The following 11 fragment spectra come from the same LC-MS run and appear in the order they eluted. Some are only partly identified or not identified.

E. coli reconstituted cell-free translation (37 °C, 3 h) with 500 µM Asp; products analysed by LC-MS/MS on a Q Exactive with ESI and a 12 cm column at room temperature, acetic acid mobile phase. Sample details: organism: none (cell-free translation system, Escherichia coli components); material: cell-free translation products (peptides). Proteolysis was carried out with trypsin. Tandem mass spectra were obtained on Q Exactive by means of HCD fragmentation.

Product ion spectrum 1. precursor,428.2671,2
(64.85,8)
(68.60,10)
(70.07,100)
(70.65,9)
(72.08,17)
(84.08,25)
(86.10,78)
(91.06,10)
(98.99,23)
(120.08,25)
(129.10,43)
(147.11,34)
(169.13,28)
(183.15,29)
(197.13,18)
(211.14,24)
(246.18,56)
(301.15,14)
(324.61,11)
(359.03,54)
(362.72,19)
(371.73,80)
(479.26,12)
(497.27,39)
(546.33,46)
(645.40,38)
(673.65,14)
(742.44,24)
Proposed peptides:
* LPVGKDVK: high
Mods: none
Molecular formula: C39H70N10O11
Intensity explained: 80%
Peak labels: 147.11 [y1]; 246.18 [y2]; 546.33 [y5]; 645.40 [y6]; 742.44 [y7]; 371.73 [y7^2+]; 211.14 [b2]; 129.10 [y1-H2O]; 362.72 [y7-H2O^2+]; 183.15 [a2]; 169.13 [PV-CO internal]; 197.13 [PV internal]; 301.15 [GKD internal]; 497.27 [PVGKD internal]; 70.07 [imm P]; 72.08 [imm V]; 84.08 [imm K-NH3]; 86.10 [imm L/I]

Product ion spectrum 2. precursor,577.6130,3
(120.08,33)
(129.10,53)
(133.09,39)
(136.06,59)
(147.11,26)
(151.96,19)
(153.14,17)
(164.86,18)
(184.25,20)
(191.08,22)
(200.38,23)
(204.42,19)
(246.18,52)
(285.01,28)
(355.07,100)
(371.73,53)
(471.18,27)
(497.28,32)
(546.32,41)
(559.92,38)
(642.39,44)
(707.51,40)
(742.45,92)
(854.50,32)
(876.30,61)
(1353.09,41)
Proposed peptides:
* MKFDFDDSPVGKDVK selected as M+3: low
* KFDFDMDSPVGKDVK selected as M+3: low
The fragments do not clearly separate these candidates.
Peak labels, assuming the first: 147.11 [y1]; 246.18 [y2]; 546.32 [y5]; 742.45 [y7]; 371.73 [y7^2+]; 129.10 [y1-H2O]; 497.28 [PVGKD internal]; 120.08 [imm F]

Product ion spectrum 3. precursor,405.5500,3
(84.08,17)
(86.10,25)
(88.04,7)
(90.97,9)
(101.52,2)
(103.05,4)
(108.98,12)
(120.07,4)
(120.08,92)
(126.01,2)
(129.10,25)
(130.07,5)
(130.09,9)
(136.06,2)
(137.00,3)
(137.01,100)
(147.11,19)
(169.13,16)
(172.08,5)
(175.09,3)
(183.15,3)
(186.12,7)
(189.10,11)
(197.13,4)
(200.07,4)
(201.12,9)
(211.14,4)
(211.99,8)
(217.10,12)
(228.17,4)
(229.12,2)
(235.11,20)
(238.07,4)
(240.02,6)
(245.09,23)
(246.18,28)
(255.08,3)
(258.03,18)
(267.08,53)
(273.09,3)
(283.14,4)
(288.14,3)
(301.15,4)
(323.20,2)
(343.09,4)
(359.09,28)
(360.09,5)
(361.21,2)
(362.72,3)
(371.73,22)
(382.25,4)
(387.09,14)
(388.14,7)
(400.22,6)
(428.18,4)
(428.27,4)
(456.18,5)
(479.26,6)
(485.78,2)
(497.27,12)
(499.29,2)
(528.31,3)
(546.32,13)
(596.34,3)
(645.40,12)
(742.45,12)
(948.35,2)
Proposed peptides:
* DEDLPVGKDVK: fairly high
Mods: none
Molecular formula: C52H87N13O20
Intensity explained: 31%
Peak labels: 147.11 [y1]; 246.18 [y2]; 361.21 [y3]; 546.32 [y5]; 645.40 [y6]; 323.20 [y6^2+]; 742.45 [y7]; 371.73 [y7^2+]; 428.27 [y8^2+]; 485.78 [y9^2+]; 129.10 [y1-H2O]; 130.09 [y1-NH3]; 228.17 [y2-H2O]; 528.31 [y5-H2O]; 362.72 [y7-H2O^2+]; 88.04 [a1]; 301.15 [GKD internal]; 382.25 [PVGK internal]; 400.22 [VGKD internal]; 497.27 [PVGKD internal]; 596.34 [PVGKDV internal]; 84.08 [imm K-NH3]; 86.10 [imm L/I]

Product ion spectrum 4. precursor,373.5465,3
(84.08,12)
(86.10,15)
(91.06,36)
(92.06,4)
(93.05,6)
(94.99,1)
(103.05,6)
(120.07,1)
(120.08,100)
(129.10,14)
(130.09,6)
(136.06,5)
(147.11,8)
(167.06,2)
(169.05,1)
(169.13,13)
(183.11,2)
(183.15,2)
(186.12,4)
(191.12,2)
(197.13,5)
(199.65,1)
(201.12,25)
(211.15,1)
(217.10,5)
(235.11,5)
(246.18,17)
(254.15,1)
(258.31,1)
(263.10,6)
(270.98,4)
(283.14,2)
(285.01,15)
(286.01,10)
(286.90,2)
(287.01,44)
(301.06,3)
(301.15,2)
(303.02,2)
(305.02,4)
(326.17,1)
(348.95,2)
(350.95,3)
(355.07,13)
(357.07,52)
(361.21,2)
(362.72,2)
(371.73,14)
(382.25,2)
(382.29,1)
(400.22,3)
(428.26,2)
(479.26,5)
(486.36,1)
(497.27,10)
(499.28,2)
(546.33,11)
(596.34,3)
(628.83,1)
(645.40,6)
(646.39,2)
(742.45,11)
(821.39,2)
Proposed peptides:
* FDLPVGKDVK selected as M+1: high
Mods: none
Molecular formula: C52H84N12O15
Intensity explained: 46%
Peak labels: 147.11 [y1]; 246.18 [y2]; 361.21 [y3]; 546.33 [y5]; 645.40 [y6]; 742.45 [y7]; 371.73 [y7^2+]; 428.26 [y8^2+]; 263.10 [b2]; 129.10 [y1-H2O]; 130.09 [y1-NH3]; 362.72 [y7-H2O^2+]; 235.11 [a2]; 254.15 [PVG internal]; 301.15 [GKD internal]; 326.17 [DLP internal]; 382.25 [PVGK internal]; 400.22 [VGKD internal]; 497.27 [PVGKD internal]; 596.34 [PVGKDV internal]; 84.08 [imm K-NH3]; 86.10 [imm L/I]; 120.08 [imm F]

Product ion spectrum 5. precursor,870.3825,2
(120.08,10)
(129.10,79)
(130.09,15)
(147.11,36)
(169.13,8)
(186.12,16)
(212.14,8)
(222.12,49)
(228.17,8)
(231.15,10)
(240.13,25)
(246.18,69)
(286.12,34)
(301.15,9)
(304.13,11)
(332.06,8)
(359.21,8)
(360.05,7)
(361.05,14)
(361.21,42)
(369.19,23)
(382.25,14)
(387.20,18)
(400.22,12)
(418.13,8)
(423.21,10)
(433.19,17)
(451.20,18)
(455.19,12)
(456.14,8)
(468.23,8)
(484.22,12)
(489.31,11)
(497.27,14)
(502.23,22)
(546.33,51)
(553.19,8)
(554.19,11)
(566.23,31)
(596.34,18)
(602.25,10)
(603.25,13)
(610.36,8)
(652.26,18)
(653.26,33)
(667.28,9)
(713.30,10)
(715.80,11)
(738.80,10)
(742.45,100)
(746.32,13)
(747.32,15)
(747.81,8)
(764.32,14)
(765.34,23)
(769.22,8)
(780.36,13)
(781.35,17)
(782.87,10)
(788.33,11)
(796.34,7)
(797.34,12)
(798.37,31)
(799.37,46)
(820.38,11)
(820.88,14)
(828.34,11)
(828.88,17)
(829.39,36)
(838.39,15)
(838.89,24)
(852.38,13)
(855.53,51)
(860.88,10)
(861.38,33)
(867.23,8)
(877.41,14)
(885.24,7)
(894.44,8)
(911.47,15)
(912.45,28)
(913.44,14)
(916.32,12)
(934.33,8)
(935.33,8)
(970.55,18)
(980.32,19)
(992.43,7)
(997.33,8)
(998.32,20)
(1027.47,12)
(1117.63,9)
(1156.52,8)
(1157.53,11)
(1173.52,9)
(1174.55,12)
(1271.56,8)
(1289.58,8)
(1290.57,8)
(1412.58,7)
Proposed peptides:
* [Formyl]-M[Oxidation]KFDFDYFDSPVGK: fairly high
Mods: formylation on the N-terminus and oxidation on M1
Molecular formula: C81H110N16O25S
Intensity explained: 33%
Peak labels: 147.11 [y1]; 912.45 [y8]; 1027.47 [y9]; 1174.55 [y10]; 1289.58 [y11]; 782.87 [y13^2+]; 304.13 [b2]; 451.20 [b3]; 566.23 [b4]; 713.30 [b5]; 828.34 [b6]; 797.34 [b13^2+]; 129.10 [y1-H2O]; 130.09 [y1-NH3]; 186.12 [y2-H2O]; 382.25 [y4-H2O]; 894.44 [y8-H2O]; 1156.52 [y10-H2O]; 1157.53 [y10-NH3]; 1271.56 [y11-H2O]; 240.13 [b2-CH4SO]; 286.12 [b2-H2O]; 387.20 [b3-CH4SO]; 433.19 [b3-H2O]; 502.23 [b4-CH4SO]; 788.33 [b13-H2O^2+]; 423.21 [a3]; 838.39 [prec-CH4SO^2+]; 861.38 [prec-H2O^2+]; 120.08 [imm F]; 838.89 [prec-CH4SO^2+ isotope]

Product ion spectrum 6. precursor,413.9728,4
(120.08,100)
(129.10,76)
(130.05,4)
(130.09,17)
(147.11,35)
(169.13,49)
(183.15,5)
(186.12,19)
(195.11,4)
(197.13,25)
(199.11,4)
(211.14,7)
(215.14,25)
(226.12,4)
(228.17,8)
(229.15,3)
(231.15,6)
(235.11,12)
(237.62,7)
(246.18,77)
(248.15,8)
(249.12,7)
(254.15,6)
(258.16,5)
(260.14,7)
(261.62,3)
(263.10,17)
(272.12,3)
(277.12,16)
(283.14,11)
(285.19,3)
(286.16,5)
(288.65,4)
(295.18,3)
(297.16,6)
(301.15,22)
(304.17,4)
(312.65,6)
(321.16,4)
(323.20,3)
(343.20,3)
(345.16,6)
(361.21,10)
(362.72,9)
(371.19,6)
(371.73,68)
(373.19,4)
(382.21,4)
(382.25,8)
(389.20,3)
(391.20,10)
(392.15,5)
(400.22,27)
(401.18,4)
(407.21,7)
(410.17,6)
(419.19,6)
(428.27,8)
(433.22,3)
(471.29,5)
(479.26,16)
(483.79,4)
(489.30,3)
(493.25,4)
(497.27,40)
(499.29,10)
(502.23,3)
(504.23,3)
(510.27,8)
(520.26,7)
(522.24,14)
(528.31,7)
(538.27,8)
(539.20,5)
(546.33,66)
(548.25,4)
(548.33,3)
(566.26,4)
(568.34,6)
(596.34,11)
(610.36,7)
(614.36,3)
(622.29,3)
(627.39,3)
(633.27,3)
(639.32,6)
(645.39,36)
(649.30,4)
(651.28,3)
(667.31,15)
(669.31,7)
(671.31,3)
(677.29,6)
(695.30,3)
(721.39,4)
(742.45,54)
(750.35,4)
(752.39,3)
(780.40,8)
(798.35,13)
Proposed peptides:
* FDFDRDLPVGKDVK selected as M+2: fairly high
Mods: none
Molecular formula: C75H115N19O23
Intensity explained: 68%
Peak labels: 147.11 [y1]; 246.18 [y2]; 361.21 [y3]; 489.30 [y4]; 546.33 [y5]; 645.39 [y6]; 323.20 [y6^2+]; 742.45 [y7]; 371.73 [y7^2+]; 248.15 [y7^3+]; 428.27 [y8^2+]; 752.39 [y13^2+]; 263.10 [b2]; 129.10 [y1-H2O]; 130.09 [y1-NH3]; 228.17 [y2-H2O]; 229.15 [y2-NH3]; 343.20 [y3-H2O]; 471.29 [y4-H2O]; 528.31 [y5-H2O]; 627.39 [y6-H2O]; 362.72 [y7-H2O^2+]; 235.11 [a2]; 169.13 [PV-CO internal]; 183.15 [LP-CO internal]; 186.12 [GK internal]; 197.13 [PV internal]; 211.14 [LP internal]; 254.15 [PVG internal]; 285.19 [VGK internal]; 301.15 [GKD internal]; 400.22 [VGKD internal]; 497.27 [PVGKD internal]; 596.34 [PVGKDV internal]; 120.08 [imm F]

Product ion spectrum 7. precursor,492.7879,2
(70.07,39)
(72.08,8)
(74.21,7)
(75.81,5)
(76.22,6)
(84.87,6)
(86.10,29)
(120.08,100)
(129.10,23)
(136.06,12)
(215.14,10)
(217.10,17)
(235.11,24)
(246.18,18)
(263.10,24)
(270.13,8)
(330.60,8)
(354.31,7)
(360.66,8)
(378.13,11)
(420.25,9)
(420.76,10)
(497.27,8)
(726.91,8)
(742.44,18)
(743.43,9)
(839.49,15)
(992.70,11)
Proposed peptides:
* ELPVGKDVK: low
Peak labels: 246.18 [y2]; 742.44 [y7]; 129.10 [y1-H2O]; 215.14 [a2]; 497.27 [PVGKD internal]; 70.07 [imm P]; 72.08 [imm V]; 86.10 [imm L/I]

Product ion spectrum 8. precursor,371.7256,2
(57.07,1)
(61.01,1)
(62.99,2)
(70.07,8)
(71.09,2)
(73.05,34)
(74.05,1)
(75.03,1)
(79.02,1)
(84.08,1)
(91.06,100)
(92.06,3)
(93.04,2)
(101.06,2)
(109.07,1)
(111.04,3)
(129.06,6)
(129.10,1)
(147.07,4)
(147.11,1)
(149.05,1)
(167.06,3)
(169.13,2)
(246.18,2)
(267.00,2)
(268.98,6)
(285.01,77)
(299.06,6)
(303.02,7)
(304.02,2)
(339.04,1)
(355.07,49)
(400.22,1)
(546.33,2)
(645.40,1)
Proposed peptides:
* PVGKDVK: low
Peak labels: 147.11 [y1]; 246.18 [y2]; 546.33 [y5]; 645.40 [y6]; 129.10 [y1-H2O]; 169.13 [a2]; 70.07 [imm P]; 84.08 [imm K-NH3]

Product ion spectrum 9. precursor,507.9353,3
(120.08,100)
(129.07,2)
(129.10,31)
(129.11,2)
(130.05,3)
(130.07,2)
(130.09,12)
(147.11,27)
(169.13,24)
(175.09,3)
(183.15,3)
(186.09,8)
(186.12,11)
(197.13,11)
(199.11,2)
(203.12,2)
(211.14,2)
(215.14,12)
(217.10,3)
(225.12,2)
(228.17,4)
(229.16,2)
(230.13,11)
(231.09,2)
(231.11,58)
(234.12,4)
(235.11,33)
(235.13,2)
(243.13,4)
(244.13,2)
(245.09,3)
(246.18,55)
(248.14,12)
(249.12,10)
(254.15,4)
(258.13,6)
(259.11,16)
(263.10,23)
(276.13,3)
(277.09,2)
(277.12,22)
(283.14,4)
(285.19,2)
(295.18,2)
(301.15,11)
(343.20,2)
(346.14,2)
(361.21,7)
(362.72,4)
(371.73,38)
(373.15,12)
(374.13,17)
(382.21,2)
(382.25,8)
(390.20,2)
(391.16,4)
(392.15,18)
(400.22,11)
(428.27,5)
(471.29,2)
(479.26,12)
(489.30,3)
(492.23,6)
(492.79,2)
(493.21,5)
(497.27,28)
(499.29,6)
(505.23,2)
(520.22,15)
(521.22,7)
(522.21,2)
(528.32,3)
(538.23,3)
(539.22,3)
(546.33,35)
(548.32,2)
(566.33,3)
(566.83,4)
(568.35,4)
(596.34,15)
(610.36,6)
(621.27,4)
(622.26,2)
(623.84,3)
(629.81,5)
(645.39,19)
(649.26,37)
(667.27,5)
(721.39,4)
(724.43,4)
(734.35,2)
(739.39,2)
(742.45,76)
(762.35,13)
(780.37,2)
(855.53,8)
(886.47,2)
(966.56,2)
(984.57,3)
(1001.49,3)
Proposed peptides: unassigned

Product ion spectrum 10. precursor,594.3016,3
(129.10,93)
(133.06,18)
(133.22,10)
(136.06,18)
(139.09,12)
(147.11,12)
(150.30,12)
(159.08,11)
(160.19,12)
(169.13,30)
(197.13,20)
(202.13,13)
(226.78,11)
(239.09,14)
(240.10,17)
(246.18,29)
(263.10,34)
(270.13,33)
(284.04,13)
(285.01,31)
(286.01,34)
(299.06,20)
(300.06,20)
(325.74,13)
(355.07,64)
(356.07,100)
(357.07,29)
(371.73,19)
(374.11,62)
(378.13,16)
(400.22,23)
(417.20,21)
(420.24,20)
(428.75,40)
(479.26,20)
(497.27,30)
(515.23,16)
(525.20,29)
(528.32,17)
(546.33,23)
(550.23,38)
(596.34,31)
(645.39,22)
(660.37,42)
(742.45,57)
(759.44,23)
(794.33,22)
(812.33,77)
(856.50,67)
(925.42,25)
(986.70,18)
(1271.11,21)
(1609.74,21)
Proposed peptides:
* FDFDHFDLPVGKDVK selected as M+2: high
Mods: none
Molecular formula: C84H119N19O24
Intensity explained: 22%
Peak labels: 147.11 [y1]; 246.18 [y2]; 546.33 [y5]; 645.39 [y6]; 742.45 [y7]; 371.73 [y7^2+]; 263.10 [b2]; 525.20 [b4]; 129.10 [y1-H2O]; 528.32 [y5-H2O]

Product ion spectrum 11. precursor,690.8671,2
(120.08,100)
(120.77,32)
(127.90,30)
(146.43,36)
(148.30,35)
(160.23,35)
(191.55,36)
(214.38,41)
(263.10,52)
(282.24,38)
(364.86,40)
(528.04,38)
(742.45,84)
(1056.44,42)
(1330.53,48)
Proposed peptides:
* FDFDLPVGKDVK selected as M+1: low
Peak labels: 742.45 [y7]; 263.10 [b2]; 120.08 [imm F]